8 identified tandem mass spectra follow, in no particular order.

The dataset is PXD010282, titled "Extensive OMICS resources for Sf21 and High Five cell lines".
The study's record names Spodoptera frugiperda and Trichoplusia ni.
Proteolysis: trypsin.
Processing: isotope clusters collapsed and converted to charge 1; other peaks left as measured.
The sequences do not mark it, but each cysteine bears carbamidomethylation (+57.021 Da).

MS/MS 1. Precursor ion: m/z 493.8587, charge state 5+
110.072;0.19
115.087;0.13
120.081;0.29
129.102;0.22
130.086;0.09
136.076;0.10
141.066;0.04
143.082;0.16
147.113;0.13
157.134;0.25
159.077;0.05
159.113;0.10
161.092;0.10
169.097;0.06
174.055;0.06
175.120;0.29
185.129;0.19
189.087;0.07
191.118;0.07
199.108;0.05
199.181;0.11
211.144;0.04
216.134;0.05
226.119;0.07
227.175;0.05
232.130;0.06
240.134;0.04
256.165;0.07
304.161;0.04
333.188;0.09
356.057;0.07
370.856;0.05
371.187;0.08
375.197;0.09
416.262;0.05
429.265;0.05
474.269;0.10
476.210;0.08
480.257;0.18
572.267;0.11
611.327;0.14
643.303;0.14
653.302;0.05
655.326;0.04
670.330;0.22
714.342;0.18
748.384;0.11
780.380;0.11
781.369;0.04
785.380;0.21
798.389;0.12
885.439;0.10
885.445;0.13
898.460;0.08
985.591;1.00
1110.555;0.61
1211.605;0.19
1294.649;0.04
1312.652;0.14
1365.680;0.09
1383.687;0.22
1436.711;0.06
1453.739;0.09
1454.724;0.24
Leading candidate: KQDEAAAALLAATTPQHHHVAER
Conf.: very strong, 99%
Matched intensity: 57%; Bond coverage: 17 of 22; Precursor neutral mass: 2464.257 Da; Order not shown by the fragments: K1-A5, P15-Q16
Peak labels: immonium H = 110.072, int(AA-CO) = 115.087, b(2)-H2O++ = 120.081, int(AA) = 143.082, int(AL-CO) = 157.134, y(1) = 175.120, int(AL) = 185.129, int(TP) = 199.108, int(LL-CO) = 199.181, int(PQ) = 226.119, int(LL) = 227.175, b(2)-NH3 = 240.134, int(AAL) = 256.165, y(2) = 304.161, y(9)+++ = 370.856, y(3) = 375.197, y(4) = 474.269, b(5) = 572.267, y(5) = 611.327, b(6) = 643.303, b(7) = 714.342, y(6) = 748.384, b(8) = 785.380, y(7) = 885.445, b(9) = 898.460, y(9) = 1110.555, y(10) = 1211.605, y(11)-H2O = 1294.649, y(11) = 1312.652, y(12)-H2O = 1365.680, y(12) = 1383.687, y(13)-H2O = 1436.711, y(13) = 1454.724

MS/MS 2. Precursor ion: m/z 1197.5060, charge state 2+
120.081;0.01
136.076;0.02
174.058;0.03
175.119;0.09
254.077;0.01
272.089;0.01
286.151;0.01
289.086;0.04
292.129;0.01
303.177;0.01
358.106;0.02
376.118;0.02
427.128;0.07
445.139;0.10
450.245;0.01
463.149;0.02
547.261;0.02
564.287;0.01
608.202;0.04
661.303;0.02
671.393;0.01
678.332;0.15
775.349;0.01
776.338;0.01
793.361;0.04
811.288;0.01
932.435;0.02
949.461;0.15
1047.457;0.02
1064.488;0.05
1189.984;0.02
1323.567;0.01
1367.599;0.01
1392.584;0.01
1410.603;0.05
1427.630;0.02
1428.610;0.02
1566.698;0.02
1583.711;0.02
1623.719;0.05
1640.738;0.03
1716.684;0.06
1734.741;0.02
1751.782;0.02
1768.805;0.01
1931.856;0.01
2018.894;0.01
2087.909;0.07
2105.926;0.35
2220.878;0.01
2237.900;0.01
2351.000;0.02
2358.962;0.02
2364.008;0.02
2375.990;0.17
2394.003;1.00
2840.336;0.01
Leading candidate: [Acetyl]-MDSSYQGGVSFEDRDNNFQR
Conf.: very strong, 99%
Matched intensity: 86%; Bond coverage: 16 of 19; Organism: Spodoptera frugiperda; Precursor neutral mass: 2392.997 Da; Order not shown by the fragments: G8-V9, S10-E12
Peak labels: immonium F = 120.081, immonium Y = 136.076, b(1) = 174.058, y(1) = 175.119, y(2)-NH3 = 286.151, b(2) = 289.086, int(YQ) = 292.129, y(2) = 303.177, b(3)-H2O = 358.106, b(3) = 376.118, b(4)-H2O = 445.139, y(3) = 450.245, b(4) = 463.149, y(4)-NH3 = 547.261, y(4) = 564.287, b(5)-H2O = 608.202, y(5)-NH3 = 661.303, y(5) = 678.332, y(6)-H2O = 775.349, y(6)-NH3 = 776.338, y(6) = 793.361, b(7) = 811.288, y(7)-NH3 = 932.435, y(7) = 949.461, y(8)-NH3 = 1047.457, y(8) = 1064.488, y(10)-NH3 = 1323.567, y(11)-NH3 = 1410.603, y(11) = 1427.630, y(13)-NH3 = 1566.698, y(13) = 1583.711, y(14)-NH3 = 1623.719, y(14) = 1640.738, b(15) = 1716.684, y(15)-NH3 = 1751.782, y(15) = 1768.805, y(16) = 1931.856, y(17) = 2018.894, y(18)-H2O = 2087.909, y(18) = 2105.926, precursor = 2394.003

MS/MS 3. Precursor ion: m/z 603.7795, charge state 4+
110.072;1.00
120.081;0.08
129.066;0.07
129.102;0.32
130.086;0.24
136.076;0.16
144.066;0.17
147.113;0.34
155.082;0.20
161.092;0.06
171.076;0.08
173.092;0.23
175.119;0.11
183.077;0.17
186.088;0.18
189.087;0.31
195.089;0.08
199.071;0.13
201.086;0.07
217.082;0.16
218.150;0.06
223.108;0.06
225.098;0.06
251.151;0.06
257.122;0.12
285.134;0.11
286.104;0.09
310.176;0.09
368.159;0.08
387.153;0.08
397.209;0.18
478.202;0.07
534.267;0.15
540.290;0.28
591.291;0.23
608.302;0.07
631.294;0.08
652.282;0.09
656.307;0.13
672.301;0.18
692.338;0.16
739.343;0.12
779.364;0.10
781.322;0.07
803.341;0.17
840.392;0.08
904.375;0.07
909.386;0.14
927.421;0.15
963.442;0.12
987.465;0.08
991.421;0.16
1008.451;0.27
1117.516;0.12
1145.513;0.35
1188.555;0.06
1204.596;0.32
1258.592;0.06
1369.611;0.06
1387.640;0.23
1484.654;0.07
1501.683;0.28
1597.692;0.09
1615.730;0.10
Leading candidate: EAGQFHEQVHIENNSTGHSYK
Conf.: strong, 90%
Matched intensity: 65%; Bond coverage: 8 of 20; Precursor neutral mass: 2411.089 Da; Order not shown by the fragments: E1-A2, G3-N14
Peak labels: immonium H = 110.072, immonium F = 120.081, int(AG) = 129.066, y(1)-H2O = 129.102, y(1)-NH3 = 130.086, immonium Y = 136.076, y(1) = 147.113, int(ST-CO) = 161.092, int(ST-H2O) = 171.076, a(2) = 173.092, b(2)-H2O = 183.077, int(GQ) = 186.088, int(ST) = 189.087, int(GH) = 195.089, b(2) = 201.086, int(HS) = 225.098, int(HI) = 251.151, int(AGQ) = 257.122, int(FH) = 285.134, y(2) = 310.176, b(4)-H2O = 368.159, y(3) = 397.209, y(4) = 534.267, y(5) = 591.291, b(6)-H2O = 652.282, y(6) = 692.338, y(7) = 779.364, b(7)-H2O = 781.322, b(8)-H2O = 909.386, b(18)++ = 1008.451, b(10)-H2O = 1145.513, b(11)-H2O = 1258.592, y(12)-NH3 = 1369.611, b(12)-H2O = 1387.640, b(13)-H2O = 1501.683, b(14)-H2O = 1615.730

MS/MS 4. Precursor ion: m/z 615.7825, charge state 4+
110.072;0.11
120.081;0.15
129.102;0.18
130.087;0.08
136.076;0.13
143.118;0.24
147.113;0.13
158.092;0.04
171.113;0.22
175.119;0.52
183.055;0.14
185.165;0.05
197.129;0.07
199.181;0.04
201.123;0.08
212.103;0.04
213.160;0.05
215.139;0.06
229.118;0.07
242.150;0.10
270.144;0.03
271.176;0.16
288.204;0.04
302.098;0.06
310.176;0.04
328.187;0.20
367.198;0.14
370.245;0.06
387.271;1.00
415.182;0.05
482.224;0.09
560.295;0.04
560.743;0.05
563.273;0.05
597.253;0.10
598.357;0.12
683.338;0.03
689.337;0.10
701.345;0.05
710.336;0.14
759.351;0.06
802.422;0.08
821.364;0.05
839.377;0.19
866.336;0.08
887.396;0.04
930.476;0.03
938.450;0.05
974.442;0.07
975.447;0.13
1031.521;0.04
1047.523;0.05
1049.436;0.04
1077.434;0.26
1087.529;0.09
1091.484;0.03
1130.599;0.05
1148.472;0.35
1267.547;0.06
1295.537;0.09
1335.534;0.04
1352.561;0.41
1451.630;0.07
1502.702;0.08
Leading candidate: TCHVAHCPNAFGVAVELDDGYK
Conf.: very strong, 99%
Matched intensity: 40%; Bond coverage: 14 of 21; Precursor neutral mass: 2459.101 Da; Order not shown by the fragments: T1-C7, P8-N9
Peak labels: immonium H = 110.072, immonium F = 120.081, y(1)-H2O = 129.102, y(1)-NH3 = 130.087, immonium Y = 136.076, y(1) = 147.113, y(2) = 310.176, y(3) = 367.198, y(4) = 482.224, y(5) = 597.253, y(13)-H2O++ = 683.338, y(6) = 710.336, y(7)-H2O = 821.364, y(7) = 839.377, b(7) = 866.336, y(8) = 938.450, a(9) = 1049.436, b(9) = 1077.434, b(10) = 1148.472, a(11) = 1267.547, b(11) = 1295.537, b(12)-NH3 = 1335.534, b(12) = 1352.561, b(13) = 1451.630

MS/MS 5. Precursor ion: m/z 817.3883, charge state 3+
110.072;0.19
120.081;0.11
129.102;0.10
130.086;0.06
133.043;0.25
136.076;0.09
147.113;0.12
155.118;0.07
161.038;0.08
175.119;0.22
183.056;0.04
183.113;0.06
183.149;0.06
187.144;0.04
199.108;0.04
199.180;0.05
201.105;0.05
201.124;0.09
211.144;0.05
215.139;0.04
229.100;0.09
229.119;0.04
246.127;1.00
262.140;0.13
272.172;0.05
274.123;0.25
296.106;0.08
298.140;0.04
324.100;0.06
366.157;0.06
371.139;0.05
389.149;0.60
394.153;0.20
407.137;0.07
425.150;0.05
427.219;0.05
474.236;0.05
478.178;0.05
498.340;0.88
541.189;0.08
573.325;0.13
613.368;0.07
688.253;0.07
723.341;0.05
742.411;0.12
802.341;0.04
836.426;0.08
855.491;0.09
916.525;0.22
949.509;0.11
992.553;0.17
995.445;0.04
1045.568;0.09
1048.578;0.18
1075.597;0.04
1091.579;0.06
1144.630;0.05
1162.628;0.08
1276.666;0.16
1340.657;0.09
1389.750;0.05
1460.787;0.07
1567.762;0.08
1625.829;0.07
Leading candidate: CIDICYTALNSM[Oxidation]HIEDPILR
Conf.: very strong, 99%
Matched intensity: 64%; Bond coverage: 10 of 19; Precursor neutral mass: 2449.143 Da; Order not shown by the fragments: C1-I2, I4-Y6, T7-L9, N10-M12, P17-L19
Peak labels: immonium H = 110.072, a(1) = 133.043, immonium Y = 136.076, y(1) = 175.119, int(PI-CO) = 183.149, int(ID-CO) = 201.124, int(PI) = 211.144, int(ID) = 229.119, a(2) = 246.127, b(2) = 274.123, int(CY-CO) = 296.106, int(CY) = 324.100, b(3)-H2O = 371.139, b(3) = 389.149, int(CYT-H2O) = 407.137, int(CYT) = 425.150, y(4) = 498.340, y(5) = 613.368, y(6) = 742.411, y(7) = 855.491, y(8) = 992.553, y(9)-CH4SO = 1075.597, y(10)-CH4SO = 1162.628, y(11)-CH4SO = 1276.666, y(11) = 1340.657, y(12)-CH4SO = 1389.750, y(13)-CH4SO = 1460.787, y(14) = 1625.829

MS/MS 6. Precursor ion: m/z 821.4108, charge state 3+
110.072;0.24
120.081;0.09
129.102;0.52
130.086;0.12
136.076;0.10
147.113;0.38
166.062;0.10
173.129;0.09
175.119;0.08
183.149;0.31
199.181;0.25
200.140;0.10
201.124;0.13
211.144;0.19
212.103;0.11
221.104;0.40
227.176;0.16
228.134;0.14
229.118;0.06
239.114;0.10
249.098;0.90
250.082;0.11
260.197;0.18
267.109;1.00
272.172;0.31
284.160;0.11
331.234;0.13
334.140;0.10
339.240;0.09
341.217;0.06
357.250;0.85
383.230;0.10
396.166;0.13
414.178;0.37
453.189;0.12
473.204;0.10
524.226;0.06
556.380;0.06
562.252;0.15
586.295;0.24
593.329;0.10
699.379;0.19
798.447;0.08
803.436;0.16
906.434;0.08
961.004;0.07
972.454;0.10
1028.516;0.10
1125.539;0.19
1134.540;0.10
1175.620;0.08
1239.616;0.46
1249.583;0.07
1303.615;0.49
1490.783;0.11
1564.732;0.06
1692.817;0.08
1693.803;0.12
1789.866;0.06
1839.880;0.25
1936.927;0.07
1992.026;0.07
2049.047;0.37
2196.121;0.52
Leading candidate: EHFGATTIDIDREEYEAKPIK
Conf.: strong, 90%
Matched intensity: 57%; Bond coverage: 9 of 20; Precursor neutral mass: 2461.211 Da; Order not shown by the fragments: E1-H2, T6-D9, I10-E16, A17-K18
Peak labels: immonium H = 110.072, immonium F = 120.081, y(1)-H2O = 129.102, y(1)-NH3 = 130.086, immonium Y = 136.076, y(1) = 147.113, int(PI-CO) = 183.149, int(AK) = 200.140, int(ID-CO) = 201.124, int(PI) = 211.144, int(ID) = 229.118, a(2) = 239.114, b(2)-H2O = 249.098, y(2) = 260.197, b(2) = 267.109, y(3)-H2O = 339.240, y(3) = 357.250, b(3)-H2O = 396.166, b(3) = 414.178, b(4)-H2O = 453.189, b(5)-H2O = 524.226, y(5) = 556.380, y(16)++ = 961.004, y(12) = 1490.783, y(17) = 1992.026, y(18) = 2049.047, y(19) = 2196.121

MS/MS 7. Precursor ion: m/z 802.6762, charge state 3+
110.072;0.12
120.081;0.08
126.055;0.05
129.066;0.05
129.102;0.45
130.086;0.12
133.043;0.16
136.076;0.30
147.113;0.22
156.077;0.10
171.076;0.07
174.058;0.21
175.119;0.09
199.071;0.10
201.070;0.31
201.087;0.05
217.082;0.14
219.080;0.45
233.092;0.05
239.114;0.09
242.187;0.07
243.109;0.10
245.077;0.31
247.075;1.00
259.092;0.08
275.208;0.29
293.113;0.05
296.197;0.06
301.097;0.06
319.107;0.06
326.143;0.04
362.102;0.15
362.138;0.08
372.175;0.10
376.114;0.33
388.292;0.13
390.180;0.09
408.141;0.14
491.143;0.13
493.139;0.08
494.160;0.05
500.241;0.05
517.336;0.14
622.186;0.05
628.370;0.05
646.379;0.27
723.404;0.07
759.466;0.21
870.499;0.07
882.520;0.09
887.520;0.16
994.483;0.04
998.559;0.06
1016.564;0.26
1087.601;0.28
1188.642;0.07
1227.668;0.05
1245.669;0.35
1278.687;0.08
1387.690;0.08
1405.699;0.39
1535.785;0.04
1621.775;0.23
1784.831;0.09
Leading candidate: MDMDEYSECGTAEQIEEIKK
Conf.: very strong, 99%
Matched intensity: 76%; Bond coverage: 16 of 19; Precursor neutral mass: 2405.007 Da; Order not shown by the fragments: M1-D2, M3-D4, S7-E8
Peak labels: y(1)-H2O = 129.102, y(1)-NH3 = 130.086, immonium C(cam) = 133.043, immonium Y = 136.076, y(1) = 147.113, int(SE-H2O) = 199.071, int(AE) = 201.087, int(SE) = 217.082, a(2) = 219.080, int(IK) = 242.187, int(DE) = 245.077, b(2) = 247.075, int(EE) = 259.092, y(2) = 275.208, int(EY) = 293.113, int(CGT-H2O) = 301.097, int(CGT) = 319.107, int(DMD) = 362.102, int(IEE) = 372.175, y(3) = 388.292, int(DEY) = 408.141, int(DMDE) = 491.143, b(4) = 493.139, y(4) = 517.336, b(5) = 622.186, y(5)-H2O = 628.370, y(5) = 646.379, y(6) = 759.466, y(7)-NH3 = 870.499, y(7) = 887.520, y(8)-H2O = 998.559, y(8) = 1016.564, y(9) = 1087.601, y(10) = 1188.642, y(11)-H2O = 1227.668, y(11) = 1245.669, y(12)-H2O = 1387.690, y(12) = 1405.699, y(14) = 1621.775, y(15) = 1784.831

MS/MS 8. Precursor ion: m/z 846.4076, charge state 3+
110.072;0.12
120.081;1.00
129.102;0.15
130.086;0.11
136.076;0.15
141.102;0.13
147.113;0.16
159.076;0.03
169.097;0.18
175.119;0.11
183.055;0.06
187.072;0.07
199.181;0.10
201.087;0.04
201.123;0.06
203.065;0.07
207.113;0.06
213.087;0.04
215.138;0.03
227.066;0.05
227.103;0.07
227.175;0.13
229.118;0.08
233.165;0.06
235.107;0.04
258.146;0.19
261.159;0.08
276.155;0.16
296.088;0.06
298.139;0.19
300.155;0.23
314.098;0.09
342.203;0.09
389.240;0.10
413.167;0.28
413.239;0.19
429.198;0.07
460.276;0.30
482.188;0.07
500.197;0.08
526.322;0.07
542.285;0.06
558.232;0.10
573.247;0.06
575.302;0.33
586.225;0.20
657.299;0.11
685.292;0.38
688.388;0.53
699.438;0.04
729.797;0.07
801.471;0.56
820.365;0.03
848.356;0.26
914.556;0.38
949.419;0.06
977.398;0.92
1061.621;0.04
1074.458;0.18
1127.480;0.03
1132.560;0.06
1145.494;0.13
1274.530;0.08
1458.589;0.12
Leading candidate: ADFDHVYEPAEDSFLLIDALEK
Conf.: very strong, 99%
Matched intensity: 92%; Bond coverage: 17 of 21; Precursor neutral mass: 2536.201 Da; Order not shown by the fragments: A1-D2, F3-H5, D12-S13
Peak labels: immonium H = 110.072, immonium F = 120.081, y(1)-H2O = 129.102, y(1)-NH3 = 130.086, immonium Y = 136.076, int(PA-CO) = 141.102, y(1) = 147.113, a(2) = 159.076, int(PA) = 169.097, b(2) = 187.072, int(LL-CO) = 199.181, int(AE) = 201.087, int(ID-CO) = 201.123, int(DS) = 203.065, int(SF-CO) = 207.113, int(EP) = 227.103, int(LL) = 227.175, int(ID) = 229.118, int(FL-CO) = 233.165, int(SF) = 235.107, y(2)-H2O = 258.146, int(FL) = 261.159, y(2) = 276.155, int(EPA) = 298.139, int(IDA) = 300.155, int(LID) = 342.203, y(3) = 389.240, int(PAED) = 413.167, int(LIDA) = 413.239, int(DALE) = 429.198, y(4) = 460.276, int(PAEDS) = 500.197, a(5) = 558.232, b(10)++ = 573.247, y(5) = 575.302, b(5) = 586.225, a(6) = 657.299, b(6) = 685.292, y(6) = 688.388, b(13)-H2O++ = 729.797, y(7) = 801.471, a(7) = 820.365, b(7) = 848.356, y(8) = 914.556, b(8) = 977.398, y(9) = 1061.621, b(9) = 1074.458, b(10)-H2O = 1127.480, b(10) = 1145.494, b(11) = 1274.530, b(13)-H2O = 1458.589